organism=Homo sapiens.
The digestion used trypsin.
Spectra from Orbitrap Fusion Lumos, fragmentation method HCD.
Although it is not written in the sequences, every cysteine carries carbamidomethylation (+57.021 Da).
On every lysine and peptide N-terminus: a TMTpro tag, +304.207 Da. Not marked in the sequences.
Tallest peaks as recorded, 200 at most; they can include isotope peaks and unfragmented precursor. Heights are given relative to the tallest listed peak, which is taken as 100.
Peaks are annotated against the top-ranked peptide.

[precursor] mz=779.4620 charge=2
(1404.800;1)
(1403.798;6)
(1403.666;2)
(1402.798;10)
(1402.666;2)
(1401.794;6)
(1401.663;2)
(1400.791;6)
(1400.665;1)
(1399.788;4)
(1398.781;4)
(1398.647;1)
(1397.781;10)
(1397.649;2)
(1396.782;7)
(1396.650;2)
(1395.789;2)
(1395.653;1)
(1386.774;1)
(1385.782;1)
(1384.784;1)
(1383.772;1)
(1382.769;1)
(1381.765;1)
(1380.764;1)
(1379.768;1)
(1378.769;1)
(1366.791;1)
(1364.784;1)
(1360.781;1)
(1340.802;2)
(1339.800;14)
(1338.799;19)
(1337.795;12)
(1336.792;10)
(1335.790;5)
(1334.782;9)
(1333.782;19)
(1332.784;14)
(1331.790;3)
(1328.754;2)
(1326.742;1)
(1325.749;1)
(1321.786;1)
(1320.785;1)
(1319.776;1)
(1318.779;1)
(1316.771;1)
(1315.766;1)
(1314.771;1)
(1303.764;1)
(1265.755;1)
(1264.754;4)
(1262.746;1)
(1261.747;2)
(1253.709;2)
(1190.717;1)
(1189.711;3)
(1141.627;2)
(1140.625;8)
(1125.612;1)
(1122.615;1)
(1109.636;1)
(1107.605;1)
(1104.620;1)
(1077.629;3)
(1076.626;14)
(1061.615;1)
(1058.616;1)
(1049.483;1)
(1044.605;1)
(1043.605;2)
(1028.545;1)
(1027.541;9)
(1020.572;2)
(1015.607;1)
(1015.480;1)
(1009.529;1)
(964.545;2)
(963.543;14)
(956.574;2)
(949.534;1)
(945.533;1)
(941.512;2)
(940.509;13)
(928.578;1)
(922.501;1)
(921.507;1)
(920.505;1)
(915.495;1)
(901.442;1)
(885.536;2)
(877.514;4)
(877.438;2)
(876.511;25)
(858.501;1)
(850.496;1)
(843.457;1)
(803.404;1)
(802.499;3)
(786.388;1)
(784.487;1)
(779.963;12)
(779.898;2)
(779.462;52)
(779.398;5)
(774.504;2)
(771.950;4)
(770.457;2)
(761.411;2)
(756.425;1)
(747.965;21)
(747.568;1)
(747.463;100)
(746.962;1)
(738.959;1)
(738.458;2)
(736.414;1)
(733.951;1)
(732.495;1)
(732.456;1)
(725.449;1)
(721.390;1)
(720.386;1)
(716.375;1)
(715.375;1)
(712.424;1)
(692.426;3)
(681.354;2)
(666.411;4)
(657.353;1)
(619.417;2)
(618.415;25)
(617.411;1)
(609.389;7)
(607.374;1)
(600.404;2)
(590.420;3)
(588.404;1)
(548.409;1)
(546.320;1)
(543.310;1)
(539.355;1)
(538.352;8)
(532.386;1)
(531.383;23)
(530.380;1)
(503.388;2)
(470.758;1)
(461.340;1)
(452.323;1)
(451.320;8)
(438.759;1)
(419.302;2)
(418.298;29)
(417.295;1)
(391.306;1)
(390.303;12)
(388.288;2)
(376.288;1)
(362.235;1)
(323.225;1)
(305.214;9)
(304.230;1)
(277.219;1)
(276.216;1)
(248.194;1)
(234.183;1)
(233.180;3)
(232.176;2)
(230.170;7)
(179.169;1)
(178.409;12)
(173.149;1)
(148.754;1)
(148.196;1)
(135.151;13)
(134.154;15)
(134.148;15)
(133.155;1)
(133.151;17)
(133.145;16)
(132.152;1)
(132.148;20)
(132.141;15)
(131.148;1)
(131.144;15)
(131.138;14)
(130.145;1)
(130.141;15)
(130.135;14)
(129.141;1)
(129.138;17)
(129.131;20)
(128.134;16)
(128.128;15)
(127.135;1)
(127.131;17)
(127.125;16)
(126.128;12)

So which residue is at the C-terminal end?
That is lysine (K).

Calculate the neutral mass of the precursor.
1556.909 Da. Working: subtract the proton mass 1.00728 from the m/z, then multiply by 2.

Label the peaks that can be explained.
ion	m/z
y1 +K	451.320
y2 +S	538.352
y3 +A	609.389
y4 +M[Oxidation]	756.425
y5 +S	843.457
y6 +P	940.509
y6++	470.758
y7 +S	1027.541
y8 +L	1140.625
b1 +I	418.298
b2 +L	531.383
b3 +S	618.415
b5 +PS	802.499
b6 +M[Oxidation]	949.534
b7 +A	1020.572
b8 +S	1107.605
y4-CH4SO	692.426
y6-CH4SO	876.511
y6-H2O	922.501
y6-CH4SO++	438.759
y7-CH4SO	963.543
y7-H2O	1009.529
y8-CH4SO	1076.626
y8-H2O	1122.615
b3-H2O	600.404
b5-H2O	784.487
b6-CH4SO	885.536
b7-CH4SO	956.574
b8-CH4SO	1043.605
a1	390.303
a2	503.388
a3	590.420
a5	774.504
p-CH4SO++	747.463
p-H2O++	770.457
p++	779.462
cleaved tag	305.214
tag reporter	126.128
tag reporter	127.125
tag reporter	127.131
tag reporter	127.135
tag reporter	128.128
tag reporter	128.134
tag reporter	129.131
tag reporter	129.138
tag reporter	129.141
tag reporter	130.135
tag reporter	130.141
tag reporter	130.145
tag reporter	131.138
tag reporter	131.144
tag reporter	131.148
tag reporter	132.141
tag reporter	132.148
tag reporter	132.152
tag reporter	133.145
tag reporter	133.151
tag reporter	133.155
tag reporter	134.148
tag reporter	134.154
tag reporter	135.151
a1 13C	391.306
b1 13C	419.302
y1 13C	452.323
b2 13C	532.386
y2 13C	539.355
b3 13C	619.417
p-CH4SO++ 13C	747.965
p++ 13C	779.963
y6-CH4SO 13C	877.514
y6 13C	941.512
y7-CH4SO 13C	964.545
y7 13C	1028.545
b8-CH4SO 13C	1044.605
y8-CH4SO 13C	1077.629
y8 13C	1141.627

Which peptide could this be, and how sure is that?
  ILSPSM[Oxidation]ASK | 0.99